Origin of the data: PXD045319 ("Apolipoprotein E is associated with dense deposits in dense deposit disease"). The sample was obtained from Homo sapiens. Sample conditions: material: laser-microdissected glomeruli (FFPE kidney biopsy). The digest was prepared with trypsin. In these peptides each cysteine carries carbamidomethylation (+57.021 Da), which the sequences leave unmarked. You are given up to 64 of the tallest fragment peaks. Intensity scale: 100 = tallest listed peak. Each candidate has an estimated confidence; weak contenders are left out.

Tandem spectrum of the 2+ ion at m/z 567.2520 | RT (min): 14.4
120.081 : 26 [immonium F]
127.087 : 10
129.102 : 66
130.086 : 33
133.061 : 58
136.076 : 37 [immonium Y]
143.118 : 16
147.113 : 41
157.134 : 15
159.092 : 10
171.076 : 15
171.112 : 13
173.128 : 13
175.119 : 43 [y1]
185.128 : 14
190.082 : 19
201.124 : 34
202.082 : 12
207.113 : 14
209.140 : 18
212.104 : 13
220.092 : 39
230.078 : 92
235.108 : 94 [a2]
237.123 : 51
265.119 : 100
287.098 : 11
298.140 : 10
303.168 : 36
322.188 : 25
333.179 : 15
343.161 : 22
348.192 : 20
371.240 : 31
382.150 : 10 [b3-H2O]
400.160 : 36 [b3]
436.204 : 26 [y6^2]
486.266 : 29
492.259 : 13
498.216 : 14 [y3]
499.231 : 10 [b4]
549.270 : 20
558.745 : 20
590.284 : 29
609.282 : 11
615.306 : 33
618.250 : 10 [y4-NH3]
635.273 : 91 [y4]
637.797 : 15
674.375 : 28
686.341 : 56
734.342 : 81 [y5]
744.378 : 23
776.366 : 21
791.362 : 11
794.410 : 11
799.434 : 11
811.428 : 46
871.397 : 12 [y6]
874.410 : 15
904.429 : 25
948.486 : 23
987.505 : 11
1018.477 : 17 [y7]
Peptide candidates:
- DFHVHCYR 0.99
Molecular formula: C50H68N16O13S | Mass error: +1.9 ppm | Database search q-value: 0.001 | Residues whose order the peaks leave open: C6-Y7